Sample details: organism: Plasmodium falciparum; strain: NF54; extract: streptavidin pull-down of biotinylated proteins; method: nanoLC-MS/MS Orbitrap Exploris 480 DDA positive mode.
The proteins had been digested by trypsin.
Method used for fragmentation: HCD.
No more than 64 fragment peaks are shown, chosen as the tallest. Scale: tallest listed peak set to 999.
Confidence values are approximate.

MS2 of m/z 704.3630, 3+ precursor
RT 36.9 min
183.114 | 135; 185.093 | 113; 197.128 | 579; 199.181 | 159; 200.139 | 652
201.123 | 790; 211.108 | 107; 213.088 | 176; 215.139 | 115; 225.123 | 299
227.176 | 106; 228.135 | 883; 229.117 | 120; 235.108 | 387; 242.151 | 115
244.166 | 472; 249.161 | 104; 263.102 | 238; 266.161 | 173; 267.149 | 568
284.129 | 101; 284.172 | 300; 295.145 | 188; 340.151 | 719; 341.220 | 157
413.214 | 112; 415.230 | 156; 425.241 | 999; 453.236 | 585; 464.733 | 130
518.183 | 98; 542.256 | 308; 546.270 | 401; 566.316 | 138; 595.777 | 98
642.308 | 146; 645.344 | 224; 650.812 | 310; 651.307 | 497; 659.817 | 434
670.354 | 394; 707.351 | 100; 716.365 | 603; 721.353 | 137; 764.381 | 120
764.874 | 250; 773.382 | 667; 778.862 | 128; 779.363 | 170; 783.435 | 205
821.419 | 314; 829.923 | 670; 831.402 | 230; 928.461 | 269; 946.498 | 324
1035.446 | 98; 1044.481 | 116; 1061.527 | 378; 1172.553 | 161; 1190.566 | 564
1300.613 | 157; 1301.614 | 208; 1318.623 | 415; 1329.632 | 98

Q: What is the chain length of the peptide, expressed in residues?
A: Its length is 17 residues.

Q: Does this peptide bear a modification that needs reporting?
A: Yes, specifically cyclisation to pyroglutamate on the N-terminus.

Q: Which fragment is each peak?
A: a2 197.128, IL-CO internal 199.181, LN-CO internal 200.139, ID-CO internal 201.123, b2 225.123, IL internal 227.176, LN internal 228.135, ID internal 229.117, IQ internal 242.151, y2-H2O 266.161, y2-NH3 267.149, y2 284.172, b3 340.151, ILN internal 341.220, y3 413.214, a4 425.241, b4 453.236, y4 542.256, b5 566.316, y10-H2O^2 650.812, y10-NH3^2 651.307, y10^2 659.817, y5 670.354, y11-H2O^2 707.351, y11^2 716.365, y12-H2O^2 764.381, y12-NH3^2 764.874, y12^2 773.382, y6 783.435, y13^2 829.923, y7 946.498, y8 1061.527, y9-H2O 1172.553, y9 1190.566, y10-H2O 1300.613, y10-H2O M+1 1301.614, y10 1318.623

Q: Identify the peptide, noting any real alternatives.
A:
1. (pyro)-QIDILNIQEDYIKEEHK (prob. 99%)

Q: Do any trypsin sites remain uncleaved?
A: 1: after K13.

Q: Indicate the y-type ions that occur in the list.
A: y2, y3, y4, y5, y6, y7, y8, y9, y10, y11, y12 and y13.